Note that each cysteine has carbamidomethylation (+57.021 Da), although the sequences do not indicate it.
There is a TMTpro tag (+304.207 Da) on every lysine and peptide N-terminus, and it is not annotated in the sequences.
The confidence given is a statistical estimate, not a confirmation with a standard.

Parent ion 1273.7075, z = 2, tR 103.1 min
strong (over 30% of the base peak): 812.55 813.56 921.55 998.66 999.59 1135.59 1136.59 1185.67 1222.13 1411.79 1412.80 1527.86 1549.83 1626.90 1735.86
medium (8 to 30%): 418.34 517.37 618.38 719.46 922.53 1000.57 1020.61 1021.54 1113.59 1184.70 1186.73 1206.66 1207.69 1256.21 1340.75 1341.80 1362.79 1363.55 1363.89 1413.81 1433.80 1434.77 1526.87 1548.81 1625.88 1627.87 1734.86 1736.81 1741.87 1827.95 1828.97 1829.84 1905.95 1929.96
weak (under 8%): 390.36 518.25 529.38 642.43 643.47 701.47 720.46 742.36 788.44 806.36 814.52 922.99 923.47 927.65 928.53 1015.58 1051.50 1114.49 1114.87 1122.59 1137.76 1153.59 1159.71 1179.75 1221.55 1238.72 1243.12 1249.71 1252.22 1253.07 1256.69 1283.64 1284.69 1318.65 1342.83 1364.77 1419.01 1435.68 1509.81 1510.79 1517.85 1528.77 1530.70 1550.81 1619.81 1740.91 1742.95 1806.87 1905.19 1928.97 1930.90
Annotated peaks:
- a1, 390.36
- b1, 418.34
- b2, 517.37
- b2 iso1, 518.25
- y4, 529.38
- b3, 618.38
- y5, 642.43
- b4-18, 701.47
- b4, 719.46
- b4 iso1, 720.46
- b5-18, 788.44
- y7, 812.55
- b6, 921.55
- b6 iso1, 922.53
- y8, 927.65
- y9, 998.66
- y20^2+, 1015.58
- b7, 1020.61
- b7 iso1, 1021.54
- y10, 1113.59
- y10 iso1, 1114.49
- b8, 1135.59
- b8 iso1, 1136.59
- y11, 1184.70
- b9, 1206.66
- y12, 1283.64
- y13, 1340.75
- b11, 1362.79
- y14, 1411.79
- b12, 1433.80
- y15-17, 1509.81
- y15, 1526.87
- b13, 1548.81
- b14, 1619.81
- y16, 1625.88
- b15, 1734.86
- y17, 1740.91
- y18, 1827.95
- y19, 1928.97
Candidate: IVTTSDVDAGVADADAVLLQLR
Reliability: 99%
Elemental formula: C104[13C]7H189N27[15N]2O38
Monoisotopic mass: 2545.3924 Da
Error: +3.2 ppm
Cleavages seen: 17 of 21
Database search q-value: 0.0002
Taxon: Streptomyces formicae

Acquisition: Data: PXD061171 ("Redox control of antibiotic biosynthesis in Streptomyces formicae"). The sample analysed here came from Streptomyces formicae. Peptides were generated by digestion with trypsin. The mass spectrometer used was Orbitrap Eclipse, with CID as the fragmentation method. Fragment tolerance: 0.5 m/z.